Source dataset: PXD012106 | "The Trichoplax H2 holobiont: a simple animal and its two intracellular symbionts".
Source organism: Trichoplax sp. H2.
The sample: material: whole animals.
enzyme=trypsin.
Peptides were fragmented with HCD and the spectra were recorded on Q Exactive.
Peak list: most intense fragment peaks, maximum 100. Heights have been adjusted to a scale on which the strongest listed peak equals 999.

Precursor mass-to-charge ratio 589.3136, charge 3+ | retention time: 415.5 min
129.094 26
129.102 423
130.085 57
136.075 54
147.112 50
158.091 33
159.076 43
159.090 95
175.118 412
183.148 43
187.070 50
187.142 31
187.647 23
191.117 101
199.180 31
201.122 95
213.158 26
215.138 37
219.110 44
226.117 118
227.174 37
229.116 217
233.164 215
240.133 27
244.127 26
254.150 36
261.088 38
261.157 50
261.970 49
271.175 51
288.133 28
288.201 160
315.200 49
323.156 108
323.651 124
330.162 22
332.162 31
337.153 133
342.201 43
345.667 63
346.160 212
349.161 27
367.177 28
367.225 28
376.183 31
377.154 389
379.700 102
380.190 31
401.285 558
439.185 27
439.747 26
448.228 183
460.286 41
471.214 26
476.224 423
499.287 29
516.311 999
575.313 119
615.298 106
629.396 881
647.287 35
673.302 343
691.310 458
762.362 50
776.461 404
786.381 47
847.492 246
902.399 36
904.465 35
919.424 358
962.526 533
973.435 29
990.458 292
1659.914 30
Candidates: {"[Gln->pyro-Glu]-QQHVNTLDAFLDLIR": 0.99}
Formula: C79H124N22O24
Theoretical neutral mass: 1764.9159 Da
Explained intensity: 80%
Cleavages seen: 11 of 14
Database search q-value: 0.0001
Assigned peaks:
y(1) 175.118
y(2) 288.201
y(3) 401.285
y(4) 516.311
y(5) 629.396
y(5)++ 315.200
y(6) 776.461
y(7) 847.492
y(8) 962.526
b(3) 377.154
b(4) 476.224
b(6) 691.310
b(6)++ 346.160
b(8) 919.424
b(9) 990.458
y(1)-NH3 158.091
y(2)-NH3 271.175
y(4)-NH3 499.287
b(6)-H2O 673.302
b(6)-H2O++ 337.153
b(7)-H2O 786.381
b(8)-NH3 902.399
b(9)-NH3 973.435
a(3) 349.161
a(4) 448.228
int DA-CO 159.076
int DA 187.070
int TL-CO 187.142
int AF-CO 191.117
int LI-CO 199.180
int LD-CO 201.122
int TL 215.138
int AF 219.110
int LI 227.174
int LD 229.116
int FL-CO 233.164
int FL 261.157
int TLD 330.162
int LDL 342.201
int FLD 376.183